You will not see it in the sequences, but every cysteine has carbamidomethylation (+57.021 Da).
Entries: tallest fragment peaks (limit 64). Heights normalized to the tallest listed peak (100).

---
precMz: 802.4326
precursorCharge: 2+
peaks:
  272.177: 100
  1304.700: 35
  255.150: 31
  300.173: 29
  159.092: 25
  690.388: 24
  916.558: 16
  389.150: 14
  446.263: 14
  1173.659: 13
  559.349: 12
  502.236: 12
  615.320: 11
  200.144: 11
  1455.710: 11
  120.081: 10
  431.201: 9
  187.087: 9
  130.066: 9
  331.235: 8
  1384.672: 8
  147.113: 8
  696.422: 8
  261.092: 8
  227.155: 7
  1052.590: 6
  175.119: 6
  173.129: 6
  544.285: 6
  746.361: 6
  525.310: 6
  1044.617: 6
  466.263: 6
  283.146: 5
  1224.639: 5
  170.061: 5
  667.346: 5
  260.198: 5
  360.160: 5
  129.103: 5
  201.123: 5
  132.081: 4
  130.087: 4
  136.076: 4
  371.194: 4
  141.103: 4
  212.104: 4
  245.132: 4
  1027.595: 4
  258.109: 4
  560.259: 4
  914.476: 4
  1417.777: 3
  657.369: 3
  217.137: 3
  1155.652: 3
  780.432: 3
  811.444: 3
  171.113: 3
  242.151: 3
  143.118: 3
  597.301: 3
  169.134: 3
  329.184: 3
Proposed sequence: WIMEQLIMIDALK
P(correct): 99%
Chemical formula: C74H122N16O19S2
Error: -0.4 ppm
Backbone bonds with an ion: 11 of 12
From protein: Ribose-phosphate pyrophosphokinase (prs, A0ABY3Z6E0)
Protein positions: 74-86
Order not fixed by the main ion series: none
Assignments:
147.113	y1
260.198	y2
331.235	y3
446.263	y4
559.349	y5
690.388	y6
916.558	y8
1044.617	y9
1173.659	y10
1304.700	y11
1417.777	y12
300.173	b2
560.259	b4
914.476	b7
129.103	y1-H2O
130.087	y1-NH3
1027.595	y9-NH3
1155.652	y10-H2O
272.177	a2
217.137	internal IM-CO
242.151	internal QL
245.132	internal IM
258.109	internal EQ
261.092	internal ME
360.160	internal MID
371.194	internal EQL
389.150	internal MEQ
431.201	internal MIDA
502.236	internal IMEQ
159.092	imm. W

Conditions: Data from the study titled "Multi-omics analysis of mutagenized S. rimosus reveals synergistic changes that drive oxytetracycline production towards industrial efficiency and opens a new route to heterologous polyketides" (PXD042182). The sample comes from Streptomyces rimosus subsp. rimosus. Multi-omics comparison of wild-type Streptomyces rimosus with a classical-mutagenesis oxytetracycline hyperproducer, and a derivative in which the oxytetracycline cluster was deleted, grown in mannitol minimal medium. Label-free proteomes were taken during the oxytetracycline production phase (24 h) in biological triplicates. The runs here are MaxQuant peak-list partitions that each contain spectra from all samples. Digest: trypsin. Measurements were performed with Q Exactive HF as the instrument. Note that fragments of known charge are reported as if singly charged.